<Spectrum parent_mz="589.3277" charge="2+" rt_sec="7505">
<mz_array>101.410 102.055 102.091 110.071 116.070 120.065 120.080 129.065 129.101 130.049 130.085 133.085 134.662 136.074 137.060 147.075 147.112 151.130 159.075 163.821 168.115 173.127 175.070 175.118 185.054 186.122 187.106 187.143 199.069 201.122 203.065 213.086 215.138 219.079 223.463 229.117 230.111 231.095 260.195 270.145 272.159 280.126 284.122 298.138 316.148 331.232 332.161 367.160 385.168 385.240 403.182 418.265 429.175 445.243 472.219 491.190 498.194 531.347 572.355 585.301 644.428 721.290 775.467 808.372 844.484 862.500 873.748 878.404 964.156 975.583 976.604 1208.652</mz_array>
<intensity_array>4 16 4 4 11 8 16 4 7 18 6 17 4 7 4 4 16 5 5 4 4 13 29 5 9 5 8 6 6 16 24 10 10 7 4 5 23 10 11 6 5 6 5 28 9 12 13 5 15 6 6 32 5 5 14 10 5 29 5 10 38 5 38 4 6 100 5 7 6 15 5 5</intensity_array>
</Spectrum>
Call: DSLSMLLSALK (99%)
Modified residues: none
Chemical formula: C51H92N12O17S
Calculated monoisotopic mass: 1176.6424 Da
Error: -1.3 ppm
Explained intensity: 60%
Bonds covered: 9 of 10
Protein: GatB/YqeY domain-containing protein (GXM18_13005, A0ABX6JBZ7)
Protein positions: 24-34
Organism: Blautia producta
Observed mass: 1176.641 Da
Order not shown by the fragments: D1-S2
Labelled peaks: 129.10 = y1-H2O | 130.09 = y1-NH3 | 147.11 = y1 | 159.08 = int(SA) | 173.13 = int(SL-CO) | 175.07 = a2 | 185.05 = b2-H2O | 201.12 = int(SL) | 203.07 = b2 | 219.08 = int(SM) | 260.20 = y2 | 272.16 = int(LSA) | 298.14 = b3-H2O | 316.15 = b3 | 331.23 = y3 | 332.16 = int(LSM) | 385.17 = b4-H2O | 385.24 = int(LLSA) | 403.18 = b4 | 418.27 = y4 | 445.24 = int(LSML) | 531.35 = y5 | 644.43 = y6 | 775.47 = y7 | 844.48 = y8-H2O | 862.50 = y8 | 975.58 = y9

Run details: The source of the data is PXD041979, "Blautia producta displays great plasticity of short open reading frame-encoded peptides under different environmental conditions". Sample species: Blautia producta ATCC 27340 = DSM 2950. Experimental condition: strain: DSM 2950; genome: CP039126; material: cells; time: exponential phase; medium: YCFA; extract: low-molecular-weight fraction, basic depletion (ACN/TEAB). Protease used: trypsin. Note that fragmentation was by HCD.